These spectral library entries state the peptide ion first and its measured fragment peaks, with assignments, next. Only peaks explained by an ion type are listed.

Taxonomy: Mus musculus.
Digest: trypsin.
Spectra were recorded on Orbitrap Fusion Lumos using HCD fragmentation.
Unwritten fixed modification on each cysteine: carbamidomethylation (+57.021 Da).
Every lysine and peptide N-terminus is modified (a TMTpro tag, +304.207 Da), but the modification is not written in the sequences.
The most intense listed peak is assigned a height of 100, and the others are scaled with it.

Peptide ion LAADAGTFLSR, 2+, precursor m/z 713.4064
120.081 ... 7 (imm F)
175.119 ... 11 (y1)
305.215 ... 45 (whole tag)
375.234 ... 6 (y3)
390.304 ... 45 (a1)
418.299 ... 100 (b1)
489.334 ... 4 (b2)
522.305 ... 5 (y4)
675.399 ... 24 (b4)
704.400 ... 9 (parent-18^2)
751.409 ... 67 (y7)
866.443 ... 5 (y8)
886.500 ... 6 (b7-18)
904.509 ... 10 (b7)
937.475 ... 8 (y9)
1008.512 ... 14 (y10)
Posterior probability: 0.99